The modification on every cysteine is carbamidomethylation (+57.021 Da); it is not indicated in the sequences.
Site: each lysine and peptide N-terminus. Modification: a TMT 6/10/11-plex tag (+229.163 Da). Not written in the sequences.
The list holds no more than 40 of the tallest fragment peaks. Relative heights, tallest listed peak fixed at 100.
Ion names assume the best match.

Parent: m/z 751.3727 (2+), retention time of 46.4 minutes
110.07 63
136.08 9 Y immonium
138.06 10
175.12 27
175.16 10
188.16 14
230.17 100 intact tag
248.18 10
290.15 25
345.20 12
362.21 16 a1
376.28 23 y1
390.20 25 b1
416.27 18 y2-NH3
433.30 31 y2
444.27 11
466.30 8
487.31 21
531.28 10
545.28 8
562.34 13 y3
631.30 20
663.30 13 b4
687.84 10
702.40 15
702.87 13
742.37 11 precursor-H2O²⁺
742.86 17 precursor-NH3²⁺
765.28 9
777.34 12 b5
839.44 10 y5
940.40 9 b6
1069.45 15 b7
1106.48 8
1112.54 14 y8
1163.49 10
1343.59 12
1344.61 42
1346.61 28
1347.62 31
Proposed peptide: CSGENYEGK
Probability: 0.99
Also possible: none found
PTMs: only the fixed ones | Chemical formula: C57[13C]8H102N14[15N]2O22S | Intensity explained: 44% | Protein match: Plasminogen (PLG, P06868) | Neutral mass: 1500.731 Da | Peptide ends: one end was not made by the enzyme | Residues whose order the peaks leave open: S2-E4

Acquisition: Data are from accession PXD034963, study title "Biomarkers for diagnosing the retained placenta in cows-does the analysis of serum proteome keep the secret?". The sample was sourced from Bos taurus. The study asked whether the serum proteome of dairy cows reveals biomarkers of retained placenta. Serum collected 12-24 h after calving from 9 cows with retained placenta and 6 with physiologic puerperium was compared by TMT-labelled LC-MS/MS, with each run holding five samples plus a pooled internal standard. The peptides come from proteins digested with trypsin. Instrument used: Q Exactive.